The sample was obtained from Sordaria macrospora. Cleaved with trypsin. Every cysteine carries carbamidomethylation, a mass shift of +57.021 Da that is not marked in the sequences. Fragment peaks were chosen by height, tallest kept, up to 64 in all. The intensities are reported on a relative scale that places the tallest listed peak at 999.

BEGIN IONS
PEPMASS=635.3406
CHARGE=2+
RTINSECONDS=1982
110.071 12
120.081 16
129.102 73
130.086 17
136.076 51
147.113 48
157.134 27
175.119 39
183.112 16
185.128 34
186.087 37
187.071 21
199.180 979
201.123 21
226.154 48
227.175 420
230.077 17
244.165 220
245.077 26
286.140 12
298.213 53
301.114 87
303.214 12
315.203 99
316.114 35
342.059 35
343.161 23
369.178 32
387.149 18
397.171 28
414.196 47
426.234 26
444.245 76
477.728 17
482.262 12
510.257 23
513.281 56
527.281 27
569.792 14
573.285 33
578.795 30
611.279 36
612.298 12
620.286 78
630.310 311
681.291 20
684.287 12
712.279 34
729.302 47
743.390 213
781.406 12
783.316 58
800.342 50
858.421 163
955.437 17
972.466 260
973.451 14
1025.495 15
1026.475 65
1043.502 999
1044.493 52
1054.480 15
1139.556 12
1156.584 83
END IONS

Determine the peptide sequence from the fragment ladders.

The precursor has m/z 635.3406 and charge 2+, which gives a neutral mass of 1268.667 Da.

y series, C-terminal residue first, counted from water plus a proton (19.018):
y1 147.113: +128.095 = K
y2 244.165: +97.052 = P
y3 315.203: +71.038 = A
y4 444.245: +129.042 = E
y5 573.285: +129.040 = E
y6 630.310: +57.025 = G
y7 743.390: +113.080 = L/I
y8 858.421: +115.031 = D
y9 972.466: +114.045 = N
y10 1043.502: +71.036 = A
y11 1156.584: +113.082 = L/I
Final y -> MH+: 113.09 = L/I

Take a proton (1.007) as the start and read the b series from the N-terminus:
b2 227.175: +226.168 = tentatively L/I + L/I
b3 298.213: +71.038 = A
b5 527.281: +229.068 = a gap (could be D + N, in either order)

The peptide that matches is IIANDLGEEAPK, with a calculated mass of 1268.661 Da. Caveat: nothing in these steps tells L from I.

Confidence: 0.99
Fragment ions: 1043.50 y10, 199.18 a2, 227.18 b2, 630.31 y6, 972.47 y9, 244.17 y2, 743.39 y7, 858.42 y8, 315.20 y3, 301.11 int(AND), 1156.58 y11, 444.25 y4, 129.10 y1-H2O, 1026.48 y10-NH3, 298.21 b3, 147.11 y1, 226.15 y2-H2O, 414.20 int(IAND), 186.09 int(AN), 316.11 int(GEE), 185.13 int(IA), 573.29 y5, 578.80 y11²⁺, 527.28 b5, 157.13 int(IA-CO), 426.23 y4-H2O, 510.26 b5-NH3, 343.16 int(NDL), 187.07 int(GE), 387.15 int(GEEA), 955.44 y9-NH3, 477.73 y9-H2O²⁺, 130.09 y1-NH3, 230.08 int(ND), 1025.50 y10-H2O, 569.79 y11-H2O²⁺, 286.14 int(DLG), 1139.56 y11-NH3, 612.30 y6-H2O